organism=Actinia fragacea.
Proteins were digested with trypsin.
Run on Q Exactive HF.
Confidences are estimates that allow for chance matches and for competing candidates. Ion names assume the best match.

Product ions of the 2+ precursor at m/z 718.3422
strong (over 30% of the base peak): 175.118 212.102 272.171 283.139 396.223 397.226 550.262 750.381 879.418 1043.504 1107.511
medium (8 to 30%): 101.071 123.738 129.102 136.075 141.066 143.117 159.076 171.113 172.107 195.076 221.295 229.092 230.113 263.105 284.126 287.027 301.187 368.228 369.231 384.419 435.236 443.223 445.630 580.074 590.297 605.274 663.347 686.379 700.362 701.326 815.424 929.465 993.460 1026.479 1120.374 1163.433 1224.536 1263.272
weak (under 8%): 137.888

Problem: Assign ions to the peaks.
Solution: 212.102 b3-H2O, 1107.511 y9, 1043.504 y9-CH4SO, 750.381 y6, 175.118 y1, 550.262 y4, 879.418 y7, 230.113 b3, 929.465 y8-CH4SO, 993.460 y8, 686.379 y6-CH4SO, 159.076 b2, 815.424 y7-CH4SO, 141.066 b2-H2O, 435.236 y3, 663.347 y5, 443.223 b5

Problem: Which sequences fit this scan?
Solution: GTAVNNESIDIM(+15.99)R, probability 90%

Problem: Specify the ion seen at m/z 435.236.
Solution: m/z 435.236 = y3; the last 3 residues (IMR), charge 1+.

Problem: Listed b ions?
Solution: b2, b3 and b5.